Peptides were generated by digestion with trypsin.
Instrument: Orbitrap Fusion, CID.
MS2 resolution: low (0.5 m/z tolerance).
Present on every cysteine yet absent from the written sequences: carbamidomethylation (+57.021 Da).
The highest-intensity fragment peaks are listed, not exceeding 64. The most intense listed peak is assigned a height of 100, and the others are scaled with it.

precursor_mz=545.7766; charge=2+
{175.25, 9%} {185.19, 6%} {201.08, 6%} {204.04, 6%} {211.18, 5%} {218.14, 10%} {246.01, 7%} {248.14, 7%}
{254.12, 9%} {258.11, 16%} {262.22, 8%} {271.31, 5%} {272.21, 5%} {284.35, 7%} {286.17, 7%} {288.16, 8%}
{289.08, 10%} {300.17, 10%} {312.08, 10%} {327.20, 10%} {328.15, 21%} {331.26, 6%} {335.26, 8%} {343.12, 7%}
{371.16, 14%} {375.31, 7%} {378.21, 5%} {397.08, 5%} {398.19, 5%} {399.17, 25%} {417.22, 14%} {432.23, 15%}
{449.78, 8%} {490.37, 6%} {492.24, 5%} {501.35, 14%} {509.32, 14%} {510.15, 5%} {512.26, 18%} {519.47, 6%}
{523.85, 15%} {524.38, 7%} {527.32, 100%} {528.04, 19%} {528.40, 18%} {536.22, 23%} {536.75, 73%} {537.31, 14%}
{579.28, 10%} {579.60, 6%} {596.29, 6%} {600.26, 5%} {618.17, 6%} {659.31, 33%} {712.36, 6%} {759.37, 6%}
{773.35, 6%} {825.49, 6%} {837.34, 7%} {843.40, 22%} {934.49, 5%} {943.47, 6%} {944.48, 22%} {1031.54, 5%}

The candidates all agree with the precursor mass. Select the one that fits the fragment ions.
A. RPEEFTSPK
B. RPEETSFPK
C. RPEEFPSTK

Answer: C

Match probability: 99%
What each peak is: 248.14 = y2 | 254.12 = b2 | 335.26 = y3 | 432.23 = y4 | 512.26 = b4 | 536.75 = p-18^2 | 579.28 = y5 | 659.31 = b5 | 825.49 = b7-18 | 837.34 = y7 | 843.40 = b7 | 934.49 = y8 | 944.48 = b8